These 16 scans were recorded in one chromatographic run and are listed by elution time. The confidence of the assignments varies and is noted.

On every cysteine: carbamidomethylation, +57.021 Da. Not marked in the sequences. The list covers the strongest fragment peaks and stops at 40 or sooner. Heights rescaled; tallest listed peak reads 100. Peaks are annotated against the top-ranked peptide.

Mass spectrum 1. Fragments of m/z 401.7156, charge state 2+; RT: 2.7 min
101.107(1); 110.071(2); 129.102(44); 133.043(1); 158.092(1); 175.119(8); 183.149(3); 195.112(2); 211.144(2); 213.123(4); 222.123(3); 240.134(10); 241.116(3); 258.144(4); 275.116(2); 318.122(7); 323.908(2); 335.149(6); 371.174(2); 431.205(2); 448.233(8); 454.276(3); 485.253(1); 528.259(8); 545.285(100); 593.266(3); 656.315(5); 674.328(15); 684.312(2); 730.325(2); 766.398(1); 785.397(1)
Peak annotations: 674.328 (y(6)), 656.315 (b(6)), 129.102 (y(1)-H2O), 211.144 (b(2)-NH3), 371.174 (b(3)-NH3), 101.107 (a(1)), 133.043 (C(cam) immonium)
Putative peptide: KVCGNPK (0.45); or VASPLCR (0.10); or something else (0.45)

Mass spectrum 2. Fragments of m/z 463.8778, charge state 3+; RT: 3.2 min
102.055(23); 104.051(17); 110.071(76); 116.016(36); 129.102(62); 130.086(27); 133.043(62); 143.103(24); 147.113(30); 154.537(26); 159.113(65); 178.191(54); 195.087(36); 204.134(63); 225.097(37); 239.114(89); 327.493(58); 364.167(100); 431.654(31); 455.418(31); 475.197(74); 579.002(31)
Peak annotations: no ion series assigned
Putative peptide: not identified

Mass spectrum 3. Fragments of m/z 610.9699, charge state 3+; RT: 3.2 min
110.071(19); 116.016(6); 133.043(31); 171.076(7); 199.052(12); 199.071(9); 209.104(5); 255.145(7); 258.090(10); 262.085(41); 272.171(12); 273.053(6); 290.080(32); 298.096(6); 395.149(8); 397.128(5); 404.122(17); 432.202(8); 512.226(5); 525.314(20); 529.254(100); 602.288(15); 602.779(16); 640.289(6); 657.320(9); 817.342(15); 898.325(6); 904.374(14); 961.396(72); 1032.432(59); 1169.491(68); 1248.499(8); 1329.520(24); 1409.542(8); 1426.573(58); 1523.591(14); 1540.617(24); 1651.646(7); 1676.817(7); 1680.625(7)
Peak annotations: no ion series assigned
Putative peptide: unknown
Part of the spectrum fits: CENPCHAGSCQPCPR/3 at m/z 610.57, with 272.171 (y(2)), 290.080 (b(2)), 404.122 (b(3)), 432.202 (y(3)), 529.254 (y(4)), 817.342 (y(6)), 904.374 (y(7)), 961.396 (y(8)), 1032.432 (y(9)), 1169.491 (y(10)), 1329.520 (y(11)), 1426.573 (y(12)), 1540.617 (y(13))

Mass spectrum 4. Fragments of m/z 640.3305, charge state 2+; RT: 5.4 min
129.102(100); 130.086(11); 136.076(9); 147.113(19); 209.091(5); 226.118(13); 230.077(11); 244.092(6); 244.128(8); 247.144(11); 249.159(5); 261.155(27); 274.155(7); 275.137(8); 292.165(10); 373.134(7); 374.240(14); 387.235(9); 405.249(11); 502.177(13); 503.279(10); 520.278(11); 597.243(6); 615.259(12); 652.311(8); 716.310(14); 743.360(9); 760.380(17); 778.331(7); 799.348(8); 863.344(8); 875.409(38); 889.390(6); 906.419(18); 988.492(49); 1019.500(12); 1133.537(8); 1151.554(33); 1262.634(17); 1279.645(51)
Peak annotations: no ion series assigned
Putative peptide: none found

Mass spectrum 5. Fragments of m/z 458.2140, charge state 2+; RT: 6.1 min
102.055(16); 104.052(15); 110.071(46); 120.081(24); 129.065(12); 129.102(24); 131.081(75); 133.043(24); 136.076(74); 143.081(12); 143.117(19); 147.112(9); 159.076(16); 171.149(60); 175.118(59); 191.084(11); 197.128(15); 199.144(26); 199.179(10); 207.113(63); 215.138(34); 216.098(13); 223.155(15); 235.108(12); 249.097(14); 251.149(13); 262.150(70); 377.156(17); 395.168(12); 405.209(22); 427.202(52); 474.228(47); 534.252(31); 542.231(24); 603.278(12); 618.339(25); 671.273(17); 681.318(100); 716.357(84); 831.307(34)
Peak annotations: 175.118 (y(1)), 405.209 (y(3)), 534.252 (y(4)), 681.318 (y(5)), 235.108 (b(2)), 207.113 (a(2)), 102.055 (E immonium), 120.081 (F immonium), 136.076 (Y immonium)
Putative peptide: AYFETER (0.55); or something else (0.45)

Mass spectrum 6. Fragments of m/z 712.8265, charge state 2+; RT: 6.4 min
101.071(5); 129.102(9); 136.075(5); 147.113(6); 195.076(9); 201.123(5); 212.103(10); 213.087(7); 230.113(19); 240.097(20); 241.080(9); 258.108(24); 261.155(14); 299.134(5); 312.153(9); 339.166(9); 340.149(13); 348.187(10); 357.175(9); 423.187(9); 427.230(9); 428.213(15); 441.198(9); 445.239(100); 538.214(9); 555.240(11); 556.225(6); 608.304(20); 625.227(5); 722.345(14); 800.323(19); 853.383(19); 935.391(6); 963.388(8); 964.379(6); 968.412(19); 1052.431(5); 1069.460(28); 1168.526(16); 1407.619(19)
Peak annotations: 147.113 (y(1)), 261.155 (y(2)), 348.187 (y(3)), 445.239 (y(4)), 608.304 (y(5)), 722.345 (y(6)), 258.108 (b(2)), 129.102 (y(1)-H2O), 427.230 (y(4)-H2O), 428.213 (y(4)-NH3), 240.097 (b(2)-H2O), 241.080 (b(2)-NH3), 800.323 (b(7)-NH3), 963.388 (b(8)-NH3), 101.071 (a(1)), 230.113 (a(2)), 299.134 (int PSN), 136.075 (Y immonium)
Putative peptide: QEATCINYPSNK (0.99)
Calculated mass: 1423.6402 Da
Precursor mass error: -1.2 ppm
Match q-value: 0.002

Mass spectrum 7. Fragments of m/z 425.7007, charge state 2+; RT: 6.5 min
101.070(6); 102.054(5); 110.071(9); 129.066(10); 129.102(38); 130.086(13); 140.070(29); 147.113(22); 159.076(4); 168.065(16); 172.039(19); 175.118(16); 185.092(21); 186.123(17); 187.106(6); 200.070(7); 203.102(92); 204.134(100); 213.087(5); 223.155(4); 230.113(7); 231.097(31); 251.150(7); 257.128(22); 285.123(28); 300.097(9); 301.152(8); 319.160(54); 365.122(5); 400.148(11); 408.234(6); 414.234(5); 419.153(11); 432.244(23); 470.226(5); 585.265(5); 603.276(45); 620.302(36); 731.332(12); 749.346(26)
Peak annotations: no ion series assigned
Putative peptide: no peptide assigned

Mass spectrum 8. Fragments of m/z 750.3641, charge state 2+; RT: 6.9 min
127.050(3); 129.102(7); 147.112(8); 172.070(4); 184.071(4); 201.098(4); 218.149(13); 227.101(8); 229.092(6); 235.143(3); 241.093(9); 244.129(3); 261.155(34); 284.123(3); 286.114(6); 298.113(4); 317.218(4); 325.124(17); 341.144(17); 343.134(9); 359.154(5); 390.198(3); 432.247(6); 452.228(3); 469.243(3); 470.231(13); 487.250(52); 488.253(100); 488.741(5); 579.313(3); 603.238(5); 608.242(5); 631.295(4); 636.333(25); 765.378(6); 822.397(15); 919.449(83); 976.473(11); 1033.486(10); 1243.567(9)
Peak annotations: no ion series assigned
Putative peptide: not identified

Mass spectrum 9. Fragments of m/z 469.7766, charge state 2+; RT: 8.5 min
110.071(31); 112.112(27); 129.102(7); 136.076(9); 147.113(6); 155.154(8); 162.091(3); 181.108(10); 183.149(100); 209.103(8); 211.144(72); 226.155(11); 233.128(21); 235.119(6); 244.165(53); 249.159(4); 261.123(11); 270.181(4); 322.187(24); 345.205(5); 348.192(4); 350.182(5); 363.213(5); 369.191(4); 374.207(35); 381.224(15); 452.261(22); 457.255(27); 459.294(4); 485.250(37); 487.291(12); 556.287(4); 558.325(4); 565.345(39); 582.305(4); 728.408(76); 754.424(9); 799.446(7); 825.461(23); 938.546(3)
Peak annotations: no ion series assigned
Putative peptide: no reliable match

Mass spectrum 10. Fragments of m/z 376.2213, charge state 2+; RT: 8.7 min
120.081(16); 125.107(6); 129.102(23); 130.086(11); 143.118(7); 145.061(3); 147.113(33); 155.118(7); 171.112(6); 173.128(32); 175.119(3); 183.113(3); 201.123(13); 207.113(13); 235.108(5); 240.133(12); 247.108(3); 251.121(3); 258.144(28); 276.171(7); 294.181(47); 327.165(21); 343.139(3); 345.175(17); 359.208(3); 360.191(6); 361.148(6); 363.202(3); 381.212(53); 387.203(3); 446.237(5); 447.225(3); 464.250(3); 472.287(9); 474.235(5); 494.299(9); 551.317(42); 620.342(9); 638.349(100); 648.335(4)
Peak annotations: 147.113 (y(1)), 294.181 (y(2)), 381.212 (y(3)), 494.299 (y(4)), 551.317 (y(5)), 638.349 (y(6)), 201.123 (b(2)), 258.144 (b(3)), 129.102 (y(1)-H2O), 130.086 (y(1)-NH3), 276.171 (y(2)-H2O), 363.202 (y(3)-H2O), 620.342 (y(6)-H2O), 183.113 (b(2)-H2O), 240.133 (b(3)-H2O), 173.128 (a(2)), 143.118 (int GL-CO), 145.061 (int SG), 171.112 (int GL), 207.113 (int SF-CO), 235.108 (int SF), 345.175 (int SGLS), 120.081 (F immonium)
Putative peptide: LSGLSFK (0.95)
Calculated mass: 750.4276 Da
Precursor mass error: +0.6 ppm
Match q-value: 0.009

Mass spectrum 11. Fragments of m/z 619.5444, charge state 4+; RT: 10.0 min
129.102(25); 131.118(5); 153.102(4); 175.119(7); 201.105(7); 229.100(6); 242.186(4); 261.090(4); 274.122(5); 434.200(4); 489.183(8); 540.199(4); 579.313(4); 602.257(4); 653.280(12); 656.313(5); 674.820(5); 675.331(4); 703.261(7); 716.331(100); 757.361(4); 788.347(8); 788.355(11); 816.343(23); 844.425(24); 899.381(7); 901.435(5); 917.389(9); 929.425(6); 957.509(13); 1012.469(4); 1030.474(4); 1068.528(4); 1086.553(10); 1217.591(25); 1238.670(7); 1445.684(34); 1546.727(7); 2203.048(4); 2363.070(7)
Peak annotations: no ion series assigned
Putative peptide: unknown

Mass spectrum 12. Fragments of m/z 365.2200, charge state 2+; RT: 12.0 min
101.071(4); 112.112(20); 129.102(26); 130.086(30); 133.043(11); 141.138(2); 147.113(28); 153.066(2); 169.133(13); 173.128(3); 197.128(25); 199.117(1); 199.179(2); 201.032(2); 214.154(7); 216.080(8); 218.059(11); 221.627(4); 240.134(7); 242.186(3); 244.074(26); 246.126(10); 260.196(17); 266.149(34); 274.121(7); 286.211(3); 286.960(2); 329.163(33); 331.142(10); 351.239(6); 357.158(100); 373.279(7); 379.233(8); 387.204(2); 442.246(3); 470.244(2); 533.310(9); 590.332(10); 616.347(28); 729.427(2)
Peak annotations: no ion series assigned
Putative peptide: unassigned

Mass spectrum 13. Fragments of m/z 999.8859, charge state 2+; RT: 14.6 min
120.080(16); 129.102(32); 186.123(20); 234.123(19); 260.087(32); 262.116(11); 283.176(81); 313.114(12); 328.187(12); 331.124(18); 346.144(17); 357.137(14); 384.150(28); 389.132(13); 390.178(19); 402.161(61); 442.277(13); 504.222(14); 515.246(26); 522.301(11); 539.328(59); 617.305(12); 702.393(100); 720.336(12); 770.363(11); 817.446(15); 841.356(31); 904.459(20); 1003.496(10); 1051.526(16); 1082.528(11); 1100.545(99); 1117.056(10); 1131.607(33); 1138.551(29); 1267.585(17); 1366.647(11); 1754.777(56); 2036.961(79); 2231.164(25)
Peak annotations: no ion series assigned
Putative peptide: no reliable match

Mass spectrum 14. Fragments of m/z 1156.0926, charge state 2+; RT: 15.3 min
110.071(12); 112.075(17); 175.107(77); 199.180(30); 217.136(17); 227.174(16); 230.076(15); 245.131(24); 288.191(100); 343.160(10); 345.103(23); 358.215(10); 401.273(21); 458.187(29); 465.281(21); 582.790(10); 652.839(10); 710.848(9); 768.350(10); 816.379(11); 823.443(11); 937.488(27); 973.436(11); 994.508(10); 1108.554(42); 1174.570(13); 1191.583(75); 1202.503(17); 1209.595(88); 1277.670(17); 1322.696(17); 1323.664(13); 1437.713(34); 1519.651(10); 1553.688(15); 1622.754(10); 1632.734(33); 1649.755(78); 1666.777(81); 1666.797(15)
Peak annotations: no ion series assigned
Putative peptide: no reliable match

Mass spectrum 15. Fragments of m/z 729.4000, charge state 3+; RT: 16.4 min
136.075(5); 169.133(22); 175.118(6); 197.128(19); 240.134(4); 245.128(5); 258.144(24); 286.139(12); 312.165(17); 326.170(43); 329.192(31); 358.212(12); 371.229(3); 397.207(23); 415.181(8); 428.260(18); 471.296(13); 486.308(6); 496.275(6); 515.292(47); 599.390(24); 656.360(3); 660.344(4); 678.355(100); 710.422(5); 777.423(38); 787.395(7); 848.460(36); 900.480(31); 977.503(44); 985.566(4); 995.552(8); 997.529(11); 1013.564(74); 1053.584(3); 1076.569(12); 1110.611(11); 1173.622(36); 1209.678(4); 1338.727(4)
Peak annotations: no ion series assigned
Putative peptide: not identified

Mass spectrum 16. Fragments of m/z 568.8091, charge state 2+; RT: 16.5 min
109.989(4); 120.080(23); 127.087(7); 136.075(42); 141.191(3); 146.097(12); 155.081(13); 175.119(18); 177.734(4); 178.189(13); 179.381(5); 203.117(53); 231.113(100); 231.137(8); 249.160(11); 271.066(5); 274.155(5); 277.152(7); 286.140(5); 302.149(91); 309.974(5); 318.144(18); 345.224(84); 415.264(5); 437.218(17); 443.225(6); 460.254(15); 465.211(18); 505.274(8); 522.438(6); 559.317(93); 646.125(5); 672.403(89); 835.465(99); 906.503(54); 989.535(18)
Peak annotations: 175.119 (y(1)), 559.317 (y(5)), 672.403 (y(6)), 835.465 (y(7)), 302.149 (b(2)), 465.211 (b(3)), 274.155 (a(2)), 437.218 (a(3)), 249.160 (int YI-CO), 277.152 (int YI), 286.140 (int GEV), 136.075 (Y immonium)
Putative peptide: [Acetyl]-MKYIGEVVR (0.50); or something else (0.50)

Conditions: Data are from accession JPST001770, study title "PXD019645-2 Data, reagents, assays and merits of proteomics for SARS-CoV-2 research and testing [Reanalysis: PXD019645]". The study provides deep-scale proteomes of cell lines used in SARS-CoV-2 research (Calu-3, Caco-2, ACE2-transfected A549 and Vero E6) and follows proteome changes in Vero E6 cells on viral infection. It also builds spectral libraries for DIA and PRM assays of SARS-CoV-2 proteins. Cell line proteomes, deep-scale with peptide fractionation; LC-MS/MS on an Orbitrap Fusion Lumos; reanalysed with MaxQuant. Digestion of the proteins employed trypsin. Data acquired on Orbitrap Fusion Lumos.